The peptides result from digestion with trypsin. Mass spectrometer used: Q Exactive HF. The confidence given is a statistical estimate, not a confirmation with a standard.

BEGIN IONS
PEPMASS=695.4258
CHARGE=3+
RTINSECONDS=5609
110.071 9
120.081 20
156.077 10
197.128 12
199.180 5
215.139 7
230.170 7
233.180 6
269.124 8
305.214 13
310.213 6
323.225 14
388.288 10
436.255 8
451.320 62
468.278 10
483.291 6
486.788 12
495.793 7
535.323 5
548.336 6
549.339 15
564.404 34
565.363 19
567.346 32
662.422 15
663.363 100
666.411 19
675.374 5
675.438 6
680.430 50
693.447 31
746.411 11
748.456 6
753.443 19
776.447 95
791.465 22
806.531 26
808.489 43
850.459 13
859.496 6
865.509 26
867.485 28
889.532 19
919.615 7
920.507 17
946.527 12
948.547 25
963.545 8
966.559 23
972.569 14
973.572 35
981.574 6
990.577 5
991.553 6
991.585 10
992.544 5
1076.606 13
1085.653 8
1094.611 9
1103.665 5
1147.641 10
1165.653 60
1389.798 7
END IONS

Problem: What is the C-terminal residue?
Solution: Lysine, symbol K.

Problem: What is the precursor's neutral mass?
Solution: (m/z − 1.00728) × 3 = 2083.256 Da.

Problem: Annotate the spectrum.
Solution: {"y(1) +K[TMTpro]": 451.320, "y(2) +L": 564.404, "y(3) +E": 693.447, "y(4) +L": 806.531, "y(5) +L": 919.615, "b(1) +[TMTpro]-Y": 468.278, "b(2) +V": 567.346, "b(3) +L": 680.430, "b(4) +Q": 808.489, "b(5) +G": 865.509, "b(6) +T": 966.559, "b(7) +Q": 1094.611, "b(8) +A": 1165.653, "y(3)-H2O": 675.438, "b(2)-H2O": 549.339, "b(3)-H2O": 662.422, "b(4)-NH3": 791.465, "b(6)-H2O": 948.547, "b(7)-H2O": 1076.606, "b(8)-H2O": 1147.641, "whole tag": 305.214}

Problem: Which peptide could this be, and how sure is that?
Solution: [TMTpro]-YVLQGTQALLELK[TMTpro] (0.99)

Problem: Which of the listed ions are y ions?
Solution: y1, y2, y3, y4 and y5.